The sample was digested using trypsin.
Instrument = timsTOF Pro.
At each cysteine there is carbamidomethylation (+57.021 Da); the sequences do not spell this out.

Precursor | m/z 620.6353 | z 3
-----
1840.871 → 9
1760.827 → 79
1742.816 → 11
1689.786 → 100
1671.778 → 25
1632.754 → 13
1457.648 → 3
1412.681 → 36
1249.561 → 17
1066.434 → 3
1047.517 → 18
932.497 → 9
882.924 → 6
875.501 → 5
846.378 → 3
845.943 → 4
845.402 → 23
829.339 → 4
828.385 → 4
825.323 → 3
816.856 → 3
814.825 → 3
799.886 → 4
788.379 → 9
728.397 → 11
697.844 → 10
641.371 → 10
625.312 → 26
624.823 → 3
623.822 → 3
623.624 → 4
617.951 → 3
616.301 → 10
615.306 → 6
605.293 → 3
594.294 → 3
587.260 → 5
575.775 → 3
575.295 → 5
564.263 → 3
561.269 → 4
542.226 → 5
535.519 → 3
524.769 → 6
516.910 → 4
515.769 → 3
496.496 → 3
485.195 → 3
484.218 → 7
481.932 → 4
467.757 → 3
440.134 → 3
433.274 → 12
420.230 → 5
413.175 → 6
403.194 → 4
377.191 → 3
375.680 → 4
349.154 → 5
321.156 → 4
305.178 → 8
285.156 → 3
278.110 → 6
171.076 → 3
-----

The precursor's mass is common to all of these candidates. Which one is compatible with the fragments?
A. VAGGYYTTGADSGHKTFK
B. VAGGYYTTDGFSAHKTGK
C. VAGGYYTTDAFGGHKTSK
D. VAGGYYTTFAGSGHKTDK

Answer: B
The b and y ions that match come to 9 for A, 14 for B, 10 for C and 10 for D.

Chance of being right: 99%
Annotation:
ion	m/z
y3 +TGK	305.178
y4 +K	433.274
y6 +AH	641.371
y7 +S	728.397
y9 +GF	932.497
y10 +D	1047.517
y12++ +TT	625.312
y13 +Y	1412.681
y14++ +Y	788.379
y15 +G	1632.754
y16 +G	1689.786
y16++	845.402
y17 +A	1760.827
b4	285.156
y12-H2O++	616.301
y13-H2O++	697.844
y16-H2O	1671.778
y17-H2O	1742.816